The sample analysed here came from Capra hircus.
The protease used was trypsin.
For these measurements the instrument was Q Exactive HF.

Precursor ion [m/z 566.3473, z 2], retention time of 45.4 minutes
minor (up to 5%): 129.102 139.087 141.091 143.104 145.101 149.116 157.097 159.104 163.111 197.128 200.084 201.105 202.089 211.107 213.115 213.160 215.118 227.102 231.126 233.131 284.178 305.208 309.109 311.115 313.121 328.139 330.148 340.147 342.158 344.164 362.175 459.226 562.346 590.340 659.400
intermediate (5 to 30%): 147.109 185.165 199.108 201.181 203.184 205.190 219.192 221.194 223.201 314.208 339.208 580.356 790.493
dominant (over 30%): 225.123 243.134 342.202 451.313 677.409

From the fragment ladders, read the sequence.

The uncharged mass of the precursor at m/z 566.3473 (2+) is 1130.680 Da.

y ions in order from the C-terminus, measured from water plus a proton (19.018):
y1 451.313: +432.295 = K(+304.21)
y2 580.356: +129.043 = E
y3 677.409: +97.053 = P
y4 790.493: +113.084 = L/I
Delta (MH+ - last y): 341.19 = an unassigned stretch

b-ion ladder, read starting at the N-terminus, from a single proton (1.007):
b2 243.134: +242.127 = perhaps E + L/I (order unknown)
b3 342.202: +99.068 = V

Combined: <242.127>VLPEK[iTRAQ8plex]. These steps give only the mass of each gap. I and L are not distinguished.

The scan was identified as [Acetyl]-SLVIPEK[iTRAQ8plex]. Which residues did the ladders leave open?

The gap of 242.127 is [Acetyl]-SL, calculated 242.127.
Its calculated mass is 1130.685 Da, and the precursor gives 1130.680.

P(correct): 99%
Fragment ions: 225.123 b(2)-H2O | 243.134 b(2) | 677.409 y(3) | 451.313 y(1) | 342.202 b(3) | 314.208 a(3) | 580.356 y(2) | 199.108 PE-CO internal | 185.165 LV-CO internal | 790.493 y(4) | 227.102 PE internal | 305.208 cleaved tag | 562.346 y(2)-H2O | 213.160 LV internal | 659.400 y(3)-H2O